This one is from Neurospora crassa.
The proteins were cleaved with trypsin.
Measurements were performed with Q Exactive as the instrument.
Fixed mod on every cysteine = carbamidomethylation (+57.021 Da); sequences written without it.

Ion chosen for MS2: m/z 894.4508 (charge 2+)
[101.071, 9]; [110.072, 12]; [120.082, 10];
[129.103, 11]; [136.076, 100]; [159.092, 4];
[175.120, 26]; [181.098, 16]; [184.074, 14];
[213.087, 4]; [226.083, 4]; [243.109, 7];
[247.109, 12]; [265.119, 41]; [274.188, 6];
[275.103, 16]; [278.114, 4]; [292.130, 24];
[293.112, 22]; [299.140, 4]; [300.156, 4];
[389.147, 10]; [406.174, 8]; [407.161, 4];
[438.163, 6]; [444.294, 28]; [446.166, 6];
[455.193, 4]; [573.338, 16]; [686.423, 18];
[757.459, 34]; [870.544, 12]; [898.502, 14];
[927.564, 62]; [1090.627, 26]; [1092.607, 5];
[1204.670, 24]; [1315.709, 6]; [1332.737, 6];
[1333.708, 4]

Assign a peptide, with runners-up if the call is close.
EYYQNYGLAIEGLVR
Confidence: 0.99
Alternative assignments: n/a

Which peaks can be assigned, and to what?
immonium Q (101.07); immonium Y (136.08); y1+ (175.12); int(QN) (243.11); a2+ (265.12); y2+ (274.19); b2-H2O+ (275.10); int(NY) (278.11); int(YQ) (292.13); b2+ (293.11); int(IEG) (300.16); int(YQN) (406.17); b3-H2O+ (438.16); y4+ (444.29); int(YYQ) (455.19); y5+ (573.34); y6+ (686.42); y7+ (757.46); y8+ (870.54); y9+ (927.56); y10+ (1090.63); y11+ (1204.67); y12-NH3+ (1315.71); y12+ (1332.74)

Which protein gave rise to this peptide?
Pyrimidine 5'-nucleotidase (NCU05264, Q7S8C1), residues 66 to 80.

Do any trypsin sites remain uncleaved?
No.

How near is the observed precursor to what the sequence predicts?
Using the theoretical m/z of 894.4518, one obtains an error of -1.1 ppm.